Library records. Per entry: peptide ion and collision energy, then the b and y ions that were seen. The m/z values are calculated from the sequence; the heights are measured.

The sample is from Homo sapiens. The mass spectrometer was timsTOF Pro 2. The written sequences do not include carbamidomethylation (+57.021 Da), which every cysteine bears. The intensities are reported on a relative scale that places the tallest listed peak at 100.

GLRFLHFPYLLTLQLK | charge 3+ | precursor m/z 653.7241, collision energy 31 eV
362.716 (I=68.4) [b6(2+)];
436.250 (I=100.0) [b7(2+)];
501.340 (I=45.9) [y4];
544.839 (I=83.2) [y9(2+)];
566.309 (I=64.3) [b9(2+)];
587.366 (I=42.8) [b5];
602.387 (I=27.1) [y5];
618.374 (I=61.7) [y10(2+)];
622.851 (I=59.7) [b10(2+)];
679.393 (I=84.7) [b11(2+)];
686.903 (I=71.9) [y11(2+)];
715.471 (I=84.7) [y6];
724.425 (I=53.6) [b6];
729.916 (I=21.4) [b12(2+)];
828.555 (I=40.8) [y7];
850.488 (I=30.6) [b14(2+)];
871.494 (I=85.2) [b7];
991.619 (I=28.6) [y8];
1088.671 (I=52.5) [y9];
1235.740 (I=19.9) [y10];
1244.694 (I=33.7) [b10]

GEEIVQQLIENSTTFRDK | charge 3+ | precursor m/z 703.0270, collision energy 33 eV
187.071 (I=4.1) [b2];
262.140 (I=32.5) [y2];
316.114 (I=74.1) [b3];
418.241 (I=32.9) [y3];
429.198 (I=37.0) [b4];
484.743 (I=15.6) [y8(2+)];
528.266 (I=56.0) [b5];
549.265 (I=8.2) [y9(2+)];
565.309 (I=60.5) [y4];
605.807 (I=60.5) [y10(2+)];
656.325 (I=56.0) [b6];
662.349 (I=35.0) [y11(2+)];
666.357 (I=25.1) [y5];
726.378 (I=100.0) [y12(2+)];
767.405 (I=26.8) [y6];
784.384 (I=40.7) [b7];
790.407 (I=46.1) [y13(2+)];
839.942 (I=77.0) [y14(2+)];
854.437 (I=44.0) [y7];
896.484 (I=32.5) [y15(2+)];
897.468 (I=25.5) [b8];
923.471 (I=39.9) [b16(2+)];
961.005 (I=96.3) [y16(2+)];
968.480 (I=21.4) [y8];
1097.522 (I=23.0) [y9];
1210.606 (I=20.2) [y10];
1323.690 (I=19.8) [y11];
1451.749 (I=8.6) [y12]

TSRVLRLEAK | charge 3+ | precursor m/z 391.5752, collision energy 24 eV
345.188 (I=59.1) [b3];
347.193 (I=38.1) [y3];
357.224 (I=64.2) [b6(2+)];
413.767 (I=67.0) [b7(2+)];
460.277 (I=22.2) [y4];
478.288 (I=100.0) [b8(2+)];
513.806 (I=65.9) [b9(2+)];
536.335 (I=41.5) [y9(2+)];
557.341 (I=71.0) [b5];
616.378 (I=47.2) [y5]

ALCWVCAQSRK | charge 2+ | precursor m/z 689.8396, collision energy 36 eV
345.159 (I=21.2) [b3];
390.246 (I=100.0) [y3];
518.305 (I=70.6) [y4];
531.238 (I=84.9) [b4];
589.342 (I=52.7) [y5];
630.307 (I=39.7) [b5];
749.372 (I=42.5) [y6];
790.337 (I=49.3) [b6];
848.441 (I=49.3) [y7];
1034.520 (I=76.7) [y8];
1194.551 (I=20.5) [y9]

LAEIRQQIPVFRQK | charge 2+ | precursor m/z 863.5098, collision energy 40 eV
431.272 (I=81.1) [y3];
578.341 (I=41.4) [y4];
774.462 (I=37.9) [y6];
952.557 (I=61.2) [b8];
1015.605 (I=100.0) [y8]

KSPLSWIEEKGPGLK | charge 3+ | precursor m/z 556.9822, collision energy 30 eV
216.134 (I=9.8) [b2];
260.197 (I=13.7) [y2];
350.195 (I=13.2) [b6(2+)];
364.719 (I=11.0) [y7(2+)];
414.271 (I=9.4) [y4];
426.271 (I=11.0) [b4];
429.240 (I=14.9) [y8(2+)];
471.258 (I=14.4) [b8(2+)];
471.293 (I=10.7) [y5];
485.782 (I=10.7) [y9(2+)];
513.303 (I=11.1) [b5];
578.822 (I=25.4) [y10(2+)];
599.388 (I=6.9) [y6];
622.338 (I=12.8) [y11(2+)];
678.880 (I=12.5) [y12(2+)];
699.382 (I=31.5) [b6];
727.406 (I=100.0) [y13(2+)];
728.430 (I=11.0) [y7];
761.917 (I=15.2) [b14(2+)];
770.922 (I=19.1) [y14(2+)];
812.466 (I=7.4) [b7];
857.473 (I=48.9) [y8];
941.509 (I=1.3) [b8];
970.557 (I=23.9) [y9];
1070.552 (I=4.1) [b9];
1156.636 (I=6.8) [y10];
1243.668 (I=14.1) [y11];
1356.752 (I=7.7) [y12]

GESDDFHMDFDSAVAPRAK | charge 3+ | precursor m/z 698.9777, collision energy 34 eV
271.674 (I=59.8) [y5(2+)];
321.208 (I=49.2) [y6(2+)];
356.727 (I=63.7) [y7(2+)];
400.243 (I=49.2) [y8(2+)];
471.304 (I=77.7) [y4];
531.291 (I=10.2) [y10(2+)];
542.341 (I=93.0) [y5];
591.214 (I=47.7) [b10(2+)];
641.409 (I=100.0) [y6];
648.727 (I=28.5) [b11(2+)];
651.226 (I=36.7) [b6];
654.324 (I=39.1) [y12(2+)];
692.243 (I=39.5) [b12(2+)];
712.446 (I=43.4) [y7];
722.854 (I=45.3) [y13(2+)];
727.762 (I=60.9) [b13(2+)];
788.285 (I=19.5) [b7];
796.388 (I=25.0) [y14(2+)];
799.478 (I=29.7) [y8];
853.901 (I=31.2) [y15(2+)];
911.415 (I=35.5) [y16(2+)];
914.505 (I=50.0) [y9];
919.325 (I=32.8) [b8];
954.931 (I=84.8) [y17(2+)];
1034.352 (I=23.0) [b9];
1061.574 (I=24.6) [y10];
1176.601 (I=22.3) [y11];
1181.420 (I=57.8) [b10];
1296.447 (I=18.0) [b11];
1307.641 (I=11.3) [y12];
1383.479 (I=19.1) [b12];
1444.700 (I=21.9) [y13];
1454.516 (I=4.3) [b13]

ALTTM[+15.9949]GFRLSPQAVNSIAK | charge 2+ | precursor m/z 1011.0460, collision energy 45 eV
532.309 (I=52.3) [y5];
631.377 (I=100.0) [y6];
927.526 (I=70.7) [y9];
1007.534 (I=27.5) [b9];
1014.558 (I=75.2) [y10];
1094.566 (I=54.2) [b10]

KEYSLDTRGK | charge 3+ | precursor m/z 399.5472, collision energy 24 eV
231.145 (I=41.8) [y4(2+)];
288.659 (I=100.0) [y5(2+)];
360.235 (I=92.9) [y3];
388.717 (I=67.6) [y7(2+)];
421.208 (I=91.2) [b3];
461.283 (I=67.6) [y4];
470.248 (I=79.4) [y8(2+)];
525.764 (I=67.0) [b9(2+)];
534.770 (I=100.0) [y9(2+)];
576.310 (I=40.6) [y5];
621.324 (I=53.5) [b5];
689.394 (I=51.2) [y6];
736.351 (I=6.5) [b6];
776.426 (I=34.7) [y7]

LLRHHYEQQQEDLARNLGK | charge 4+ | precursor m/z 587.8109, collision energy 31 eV
204.134 (I=37.4) [y2];
329.201 (I=79.0) [b5(2+)];
329.703 (I=45.8) [y6(2+)];
383.277 (I=35.7) [b3];
386.245 (I=76.1) [y7(2+)];
410.732 (I=30.7) [b6(2+)];
443.759 (I=57.1) [y8(2+)];
475.254 (I=53.4) [b7(2+)];
508.280 (I=10.1) [y9(2+)];
520.335 (I=56.7) [b4];
539.283 (I=44.1) [b8(2+)];
572.309 (I=60.5) [y10(2+)];
587.362 (I=24.8) [y5];
603.312 (I=32.8) [b9(2+)];
636.339 (I=50.0) [y11(2+)];
657.394 (I=92.9) [b5];
658.399 (I=34.0) [y6];
700.368 (I=36.1) [y12(2+)];
731.863 (I=48.3) [b11(2+)];
764.889 (I=33.2) [y13(2+)];
771.484 (I=26.5) [y7];
789.376 (I=100.0) [b12(2+)];
820.458 (I=28.1) [b6];
846.421 (I=67.2) [y14(2+)];
886.510 (I=47.5) [y8];
949.500 (I=21.4) [b7];
1015.553 (I=35.3) [y9];
1077.559 (I=24.0) [b8];
1143.612 (I=29.8) [y10];
1333.676 (I=20.6) [b10]